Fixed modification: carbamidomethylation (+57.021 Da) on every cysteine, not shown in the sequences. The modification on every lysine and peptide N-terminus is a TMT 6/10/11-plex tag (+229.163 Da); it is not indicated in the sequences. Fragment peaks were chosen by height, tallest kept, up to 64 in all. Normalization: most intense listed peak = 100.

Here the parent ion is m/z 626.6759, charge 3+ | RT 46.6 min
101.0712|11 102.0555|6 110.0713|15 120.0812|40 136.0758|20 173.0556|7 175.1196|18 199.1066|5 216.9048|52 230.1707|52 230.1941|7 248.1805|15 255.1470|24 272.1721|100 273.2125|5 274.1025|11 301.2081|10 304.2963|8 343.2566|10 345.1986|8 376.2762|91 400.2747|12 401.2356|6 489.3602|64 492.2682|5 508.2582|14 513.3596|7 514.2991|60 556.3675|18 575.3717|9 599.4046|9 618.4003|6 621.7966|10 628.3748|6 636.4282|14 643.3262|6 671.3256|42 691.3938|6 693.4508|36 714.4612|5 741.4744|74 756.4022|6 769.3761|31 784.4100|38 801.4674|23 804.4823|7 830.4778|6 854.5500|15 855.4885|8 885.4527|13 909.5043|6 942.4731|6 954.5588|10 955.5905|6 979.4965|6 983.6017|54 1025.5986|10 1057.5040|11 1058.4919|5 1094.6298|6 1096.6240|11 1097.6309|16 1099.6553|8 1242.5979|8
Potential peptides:
1. DYYLTGDQGFLK (very high)
PTMs: only the fixed ones
Elemental formula: C82[13C]8H134N16[15N]2O25
Error: +4.4 ppm
Bonds covered: 11 of 11
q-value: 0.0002
Protein match: Non-lysosomal glucosylceramidase (Gba2, Q5M868)
Protein's organism: Rattus norvegicus
Measured neutral mass: 1877.006 Da
Interpreted peaks: imm Q (101.07), imm F (120.08), imm Y (136.08), cleaved tag (230.17), internal TGD (274.10), b1 (345.20), y1 (376.28), y2 (489.36), b2 (508.26), y3 (636.43), a3 (643.33), b3 (671.33), y4 (693.45), b4 (784.41), y5-NH3 (804.48), b5 (885.45), b6 (942.47), b7 (1057.50), b9 (1242.60)

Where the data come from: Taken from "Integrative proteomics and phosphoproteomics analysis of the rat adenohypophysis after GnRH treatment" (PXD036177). This sample is of Rattus norvegicus origin. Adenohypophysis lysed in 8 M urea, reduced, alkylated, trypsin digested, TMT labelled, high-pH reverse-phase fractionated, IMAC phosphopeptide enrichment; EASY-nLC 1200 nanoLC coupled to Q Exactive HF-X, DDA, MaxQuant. Recorded for this sample: material: adenohypophysis; multiplexed conditions: negative control and GnRH (gonadorelin) treated. Digestion: trypsin. Fragmentation was carried out by HCD.